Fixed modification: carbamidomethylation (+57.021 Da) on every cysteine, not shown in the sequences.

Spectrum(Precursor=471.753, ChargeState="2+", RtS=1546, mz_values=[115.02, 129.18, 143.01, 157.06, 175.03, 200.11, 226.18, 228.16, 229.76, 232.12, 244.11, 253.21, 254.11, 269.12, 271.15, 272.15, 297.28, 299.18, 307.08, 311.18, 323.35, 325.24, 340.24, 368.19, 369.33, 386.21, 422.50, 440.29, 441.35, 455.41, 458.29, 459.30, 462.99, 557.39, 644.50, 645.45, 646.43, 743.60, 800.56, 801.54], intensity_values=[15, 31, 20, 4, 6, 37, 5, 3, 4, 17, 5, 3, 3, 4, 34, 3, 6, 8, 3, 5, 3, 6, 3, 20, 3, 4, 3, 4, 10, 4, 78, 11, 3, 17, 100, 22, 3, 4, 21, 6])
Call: AAGVSVPEGR
Conf.: 99%
Molecular formula: C39H67N13O14; Bond coverage: 7 of 9; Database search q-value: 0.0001; From protein: D-alanine--D-alanine ligase (ddl, A9VWV8); Position in protein: 106-115; Taxon: Methylorubrum extorquens; Order not fixed by the main ion series: P7-E8
Marked peaks:
- a2, 115.02
- b2, 143.01
- y1-H2O, 157.06
- y1, 175.03
- b3, 200.11
- y2, 232.12
- a4, 271.15
- b4, 299.18
- b5-H2O, 368.19
- b5-H2O iso1, 369.33
- b5, 386.21
- y4-H2O, 440.29
- y4-NH3, 441.35
- y4, 458.29
- y4 iso1, 459.30
- y5, 557.39
- y6, 644.50
- y6 iso1, 645.45
- y7, 743.60
- y8, 800.56
- y8 iso1, 801.54

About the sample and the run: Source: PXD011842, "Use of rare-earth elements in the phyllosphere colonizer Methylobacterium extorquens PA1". Organism: Methylorubrum extorquens PA1. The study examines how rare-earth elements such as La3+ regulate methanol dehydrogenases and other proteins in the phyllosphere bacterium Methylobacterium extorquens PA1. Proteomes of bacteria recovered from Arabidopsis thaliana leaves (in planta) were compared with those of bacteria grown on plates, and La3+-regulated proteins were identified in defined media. Peptides were generated by digestion with trypsin. MS/MS on Orbitrap Fusion, fragmentation by HCD. Fragment tolerance: 0.5 m/z.